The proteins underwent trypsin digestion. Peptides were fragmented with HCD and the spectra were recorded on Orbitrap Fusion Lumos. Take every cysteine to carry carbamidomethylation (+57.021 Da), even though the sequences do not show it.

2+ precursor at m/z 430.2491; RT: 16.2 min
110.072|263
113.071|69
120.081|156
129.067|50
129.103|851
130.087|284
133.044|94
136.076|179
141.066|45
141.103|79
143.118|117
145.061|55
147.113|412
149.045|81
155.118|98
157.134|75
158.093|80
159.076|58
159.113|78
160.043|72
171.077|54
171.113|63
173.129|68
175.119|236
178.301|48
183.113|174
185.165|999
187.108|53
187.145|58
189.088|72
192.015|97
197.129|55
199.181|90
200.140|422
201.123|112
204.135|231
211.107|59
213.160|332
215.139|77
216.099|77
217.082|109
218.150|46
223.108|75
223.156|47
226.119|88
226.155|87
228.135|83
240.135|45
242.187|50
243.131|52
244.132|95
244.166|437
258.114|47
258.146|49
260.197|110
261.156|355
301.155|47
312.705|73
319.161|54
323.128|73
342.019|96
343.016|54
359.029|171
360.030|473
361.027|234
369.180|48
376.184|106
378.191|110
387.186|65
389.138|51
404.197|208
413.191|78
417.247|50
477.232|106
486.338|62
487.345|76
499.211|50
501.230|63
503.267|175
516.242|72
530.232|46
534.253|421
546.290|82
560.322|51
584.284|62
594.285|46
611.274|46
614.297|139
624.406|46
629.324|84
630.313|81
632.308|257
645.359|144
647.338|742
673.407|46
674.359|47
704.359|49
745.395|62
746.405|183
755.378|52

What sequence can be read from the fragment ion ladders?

From precursor m/z 430.2491 and charge 2+, the neutral mass comes to 858.484 Da.

The y series is read from the C-terminus and starts from water plus a proton (19.018):
y1 147.113: +128.095 = K
y2 261.156: +114.043 = N
y3 376.184: +115.028 = D
y4 477.232: +101.048 = T
y5 534.253: +57.021 = G
y6 647.338: +113.085 = L/I
y7 746.405: +99.067 = V
Subtracting the last y ion from MH+: 113.09 = L/I

IVIGTDNK, calculated mass 858.481 Da, is the peptide that was matched. The masses do not tell L from I, so that choice is not read from the ladders.

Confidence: firm, 99%
Annotation: {"147.113": "y1", "261.156": "y2", "376.184": "y3", "477.232": "y4", "534.253": "y5", "647.338": "y6", "746.405": "y7", "213.160": "b2", "129.103": "y1-18", "130.087": "y1-17", "244.132": "y2-17", "516.242": "y5-18", "629.324": "y6-18", "630.313": "y6-17", "185.165": "a2", "387.186": "internal IGTD"}